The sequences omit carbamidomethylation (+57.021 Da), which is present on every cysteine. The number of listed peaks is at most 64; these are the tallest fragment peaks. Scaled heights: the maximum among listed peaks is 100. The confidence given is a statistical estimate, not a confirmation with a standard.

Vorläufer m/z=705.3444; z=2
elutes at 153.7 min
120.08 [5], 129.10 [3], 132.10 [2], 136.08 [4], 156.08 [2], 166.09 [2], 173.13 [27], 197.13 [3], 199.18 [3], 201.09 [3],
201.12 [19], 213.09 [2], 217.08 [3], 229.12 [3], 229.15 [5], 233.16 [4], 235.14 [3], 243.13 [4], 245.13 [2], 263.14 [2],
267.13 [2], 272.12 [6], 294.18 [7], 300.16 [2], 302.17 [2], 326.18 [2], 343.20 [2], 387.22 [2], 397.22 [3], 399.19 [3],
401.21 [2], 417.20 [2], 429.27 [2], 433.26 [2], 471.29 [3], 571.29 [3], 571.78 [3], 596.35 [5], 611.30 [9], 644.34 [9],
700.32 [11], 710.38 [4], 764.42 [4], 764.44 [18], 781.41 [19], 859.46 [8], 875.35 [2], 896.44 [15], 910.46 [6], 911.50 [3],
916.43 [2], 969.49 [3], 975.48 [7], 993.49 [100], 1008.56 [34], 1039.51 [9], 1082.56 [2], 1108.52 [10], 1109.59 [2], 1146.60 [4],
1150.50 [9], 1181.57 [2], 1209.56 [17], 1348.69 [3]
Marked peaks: 120.08 -> immonium F | 129.10 -> y1-H2O | 173.13 -> a2 | 201.12 -> b2 | 213.09 -> internal DP | 217.08 -> internal TD | 294.18 -> y2 | 302.17 -> b3 | 399.19 -> b4-H2O | 417.20 -> b4 | 611.30 -> y5 | 781.41 -> y7 | 896.44 -> y8 | 975.48 -> y9-H2O | 993.49 -> y9 | 1108.52 -> y10 | 1209.56 -> y11
ID: SLTDPDGITTDFK
ID confidence: 0.99
Runners-up: -
PTMs: none; Precursor error: +1.5 ppm; Explained intensity: 54%; Bonds covered: 7 of 12; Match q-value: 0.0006; Neutral mass: 1408.674 Da; Peptide ends: one end was not made by the enzyme

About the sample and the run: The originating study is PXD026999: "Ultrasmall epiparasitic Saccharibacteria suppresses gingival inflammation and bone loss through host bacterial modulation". Sampled organism(s): Schaalia odontolytica. Sample details: material: cell wall; medium: brain heart infusion (BHI) broth; time: 24 h growth; extract: mutanolysin-released cell wall proteins. The peptides come from proteins digested with trypsin. Acquisition instrument: Orbitrap Fusion.